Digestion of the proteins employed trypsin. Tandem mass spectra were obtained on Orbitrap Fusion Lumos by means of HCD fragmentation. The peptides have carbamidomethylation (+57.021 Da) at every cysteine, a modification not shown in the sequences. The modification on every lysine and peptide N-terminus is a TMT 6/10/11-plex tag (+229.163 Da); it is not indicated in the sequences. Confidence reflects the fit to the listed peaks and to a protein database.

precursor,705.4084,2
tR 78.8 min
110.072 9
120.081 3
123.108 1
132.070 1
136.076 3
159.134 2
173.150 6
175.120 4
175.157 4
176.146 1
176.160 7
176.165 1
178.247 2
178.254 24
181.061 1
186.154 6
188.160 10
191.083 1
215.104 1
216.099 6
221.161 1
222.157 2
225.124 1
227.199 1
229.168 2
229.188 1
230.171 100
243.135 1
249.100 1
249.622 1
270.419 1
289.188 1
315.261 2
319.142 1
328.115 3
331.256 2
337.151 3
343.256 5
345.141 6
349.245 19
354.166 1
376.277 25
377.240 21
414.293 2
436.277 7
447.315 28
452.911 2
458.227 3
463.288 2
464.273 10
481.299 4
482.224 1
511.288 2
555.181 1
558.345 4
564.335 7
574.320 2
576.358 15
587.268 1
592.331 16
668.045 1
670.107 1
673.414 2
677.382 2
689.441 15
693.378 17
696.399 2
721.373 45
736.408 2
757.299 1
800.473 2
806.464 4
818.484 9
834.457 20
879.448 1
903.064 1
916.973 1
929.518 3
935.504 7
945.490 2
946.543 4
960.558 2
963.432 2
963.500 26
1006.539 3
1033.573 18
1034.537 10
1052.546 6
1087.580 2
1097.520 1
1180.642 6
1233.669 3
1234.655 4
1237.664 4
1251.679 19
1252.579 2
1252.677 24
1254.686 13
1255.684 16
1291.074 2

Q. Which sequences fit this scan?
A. FSQELEAK - secure, 99%

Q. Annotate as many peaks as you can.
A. 120.081 = immonium F; 216.099 = internal SQ; 225.124 = internal EL-H2O; 230.171 = tag ion; 243.135 = internal EL; 345.141 = internal SQE; 349.245 = a(1); 376.277 = y(1); 377.240 = b(1); 436.277 = a(2); 447.315 = y(2); 458.227 = internal SQEL; 464.273 = b(2); 558.345 = y(3)-H2O; 564.335 = a(3); 574.320 = b(3)-H2O; 576.358 = y(3); 592.331 = b(3); 689.441 = y(4); 693.378 = a(4); 696.399 = precursor-H2O 2+; 721.373 = b(4); 800.473 = y(5)-H2O; 806.464 = a(5); 818.484 = y(5); 834.457 = b(5); 929.518 = y(6)-NH3; 935.504 = a(6); 945.490 = b(6)-H2O; 946.543 = y(6); 963.500 = b(6); 1006.539 = a(7); 1033.573 = y(7); 1034.537 = b(7)

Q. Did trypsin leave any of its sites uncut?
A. Missed cleavages: none.

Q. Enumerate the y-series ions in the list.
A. y1, y2, y3, y4, y5, y6 and y7.

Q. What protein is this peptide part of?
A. Nuclease SbcCD subunit C (Dhaf_0760, B8FW38), residues 464 to 471.